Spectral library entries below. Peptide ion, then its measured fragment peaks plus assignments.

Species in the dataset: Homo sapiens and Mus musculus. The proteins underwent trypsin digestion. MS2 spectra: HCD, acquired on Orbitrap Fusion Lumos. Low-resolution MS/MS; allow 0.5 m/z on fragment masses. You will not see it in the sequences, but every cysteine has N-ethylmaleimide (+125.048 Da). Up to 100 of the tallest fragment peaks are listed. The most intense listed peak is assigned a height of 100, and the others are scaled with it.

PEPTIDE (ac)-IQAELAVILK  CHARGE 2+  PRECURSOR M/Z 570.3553
mz 114.09 intensity 5
mz 120.04 intensity 16
mz 128.17 intensity 100 a1
mz 129.16 intensity 8
mz 130.04 intensity 7
mz 136.06 intensity 8
mz 143.01 intensity 5
mz 147.21 intensity 14 y1
mz 155.17 intensity 13
mz 159.14 intensity 4
mz 162.16 intensity 6
mz 173.17 intensity 22
mz 174.14 intensity 4
mz 175.12 intensity 4
mz 187.14 intensity 5
mz 197.01 intensity 8
mz 208.14 intensity 7
mz 210.27 intensity 6
mz 221.01 intensity 4
mz 225.12 intensity 12
mz 233.17 intensity 4
mz 239.17 intensity 6
mz 242.18 intensity 4 y2-H2O
mz 245.06 intensity 5
mz 249.08 intensity 4
mz 256.15 intensity 8 a2
mz 257.10 intensity 8
mz 260.23 intensity 8 y2
mz 266.13 intensity 11 b2-H2O
mz 267.04 intensity 5
mz 273.11 intensity 6
mz 284.17 intensity 28 b2
mz 285.04 intensity 4
mz 291.20 intensity 9
mz 292.09 intensity 7
mz 303.29 intensity 7
mz 305.18 intensity 6
mz 309.03 intensity 5
mz 314.11 intensity 5
mz 316.45 intensity 6
mz 318.98 intensity 5
mz 355.28 intensity 6
mz 359.22 intensity 13
mz 360.19 intensity 15
mz 361.10 intensity 6
mz 373.30 intensity 16 y3
mz 374.11 intensity 4 y3 iso1
mz 385.18 intensity 12
mz 404.94 intensity 5
mz 413.10 intensity 4
mz 431.82 intensity 4
mz 472.37 intensity 13 y4
mz 473.30 intensity 4 y4 iso1
mz 482.34 intensity 6
mz 484.19 intensity 44 b4
mz 485.14 intensity 6 b4 iso1
mz 489.61 intensity 5
mz 496.20 intensity 6
mz 516.36 intensity 6
mz 535.32 intensity 4
mz 537.68 intensity 4
mz 538.52 intensity 5
mz 539.17 intensity 7
mz 543.53 intensity 10 y5
mz 544.28 intensity 4
mz 550.36 intensity 4
mz 562.03 intensity 5
mz 580.32 intensity 4 b5-NH3
mz 597.32 intensity 15 b5
mz 598.23 intensity 4 b5 iso1
mz 611.01 intensity 5
mz 632.37 intensity 9
mz 633.48 intensity 10
mz 650.25 intensity 4
mz 656.40 intensity 13 y6
mz 657.41 intensity 4 y6 iso1
mz 668.57 intensity 7
mz 699.37 intensity 4
mz 706.30 intensity 6
mz 707.38 intensity 5
mz 748.80 intensity 4
mz 767.36 intensity 7 b7
mz 784.51 intensity 7
mz 785.42 intensity 10 y7
mz 786.41 intensity 5 y7 iso1
mz 819.38 intensity 7
mz 820.54 intensity 7
mz 821.49 intensity 4
mz 822.42 intensity 4
mz 835.36 intensity 4
mz 838.58 intensity 7 y8-H2O
mz 856.60 intensity 55 y8
mz 857.54 intensity 35 y8 iso1
mz 880.48 intensity 4 b8
mz 883.49 intensity 6
mz 945.50 intensity 4
mz 967.51 intensity 8 y9-NH3
mz 968.54 intensity 5 y9-NH3 iso1
mz 984.52 intensity 7
mz 985.59 intensity 5
P(correct): 85%

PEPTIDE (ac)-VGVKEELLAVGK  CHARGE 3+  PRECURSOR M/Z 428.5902
mz 114.05 intensity 88 a1
mz 120.01 intensity 14
mz 125.26 intensity 11
mz 128.13 intensity 29
mz 129.09 intensity 100 y1-H2O
mz 130.09 intensity 21
mz 136.03 intensity 15
mz 143.16 intensity 18
mz 144.06 intensity 8
mz 147.18 intensity 16 y1
mz 157.13 intensity 11
mz 158.12 intensity 10
mz 169.08 intensity 10
mz 171.25 intensity 28
mz 174.11 intensity 7
mz 175.14 intensity 14
mz 181.15 intensity 13 b2-H2O
mz 183.14 intensity 8
mz 185.12 intensity 17
mz 186.15 intensity 25 y2-H2O
mz 187.16 intensity 13
mz 195.09 intensity 8
mz 197.17 intensity 13
mz 199.10 intensity 42 b2
mz 204.16 intensity 87 y2
mz 205.16 intensity 16
mz 224.11 intensity 8
mz 227.02 intensity 7
mz 228.16 intensity 12
mz 239.13 intensity 9
mz 242.04 intensity 14
mz 242.96 intensity 15
mz 244.17 intensity 7
mz 258.19 intensity 11
mz 269.31 intensity 21
mz 275.16 intensity 10
mz 287.02 intensity 8
mz 297.07 intensity 10
mz 298.19 intensity 21 b3
mz 300.18 intensity 15
mz 303.24 intensity 35 y3
mz 304.20 intensity 11
mz 315.22 intensity 9
mz 329.56 intensity 14
mz 330.31 intensity 11
mz 332.15 intensity 12
mz 338.06 intensity 9
mz 339.11 intensity 9
mz 340.14 intensity 7
mz 342.59 intensity 24
mz 347.15 intensity 8
mz 354.03 intensity 12
mz 357.04 intensity 12
mz 369.08 intensity 9
mz 372.16 intensity 9
mz 374.26 intensity 63 y4
mz 375.16 intensity 15 y4 iso1
mz 376.10 intensity 10
mz 385.62 intensity 14
mz 393.08 intensity 8
mz 410.12 intensity 11
mz 415.08 intensity 14
mz 455.62 intensity 14
mz 460.18 intensity 12
mz 464.68 intensity 8
mz 482.29 intensity 11
mz 483.27 intensity 8
mz 485.23 intensity 8
mz 486.21 intensity 10
mz 487.27 intensity 36 y5
mz 488.24 intensity 20
mz 500.43 intensity 10
mz 515.35 intensity 7
mz 537.26 intensity 16
mz 538.29 intensity 15
mz 555.27 intensity 12 b5
mz 556.26 intensity 12
mz 571.09 intensity 8
mz 571.91 intensity 13 y11^2+
mz 573.33 intensity 38
mz 585.26 intensity 10
mz 587.36 intensity 14
mz 600.52 intensity 15 y6
mz 628.43 intensity 7
mz 629.43 intensity 8
mz 666.38 intensity 50 b6-H2O
mz 681.31 intensity 7
mz 684.42 intensity 19 b6
mz 685.54 intensity 7 b6 iso1
mz 700.46 intensity 10
mz 711.41 intensity 12
mz 729.42 intensity 18 y7
mz 769.47 intensity 11
mz 779.44 intensity 16
mz 783.41 intensity 7
mz 797.41 intensity 12 b7
mz 798.50 intensity 7 b7 iso1
mz 822.35 intensity 8
mz 840.50 intensity 15
mz 858.49 intensity 32 y8
P(correct): 90%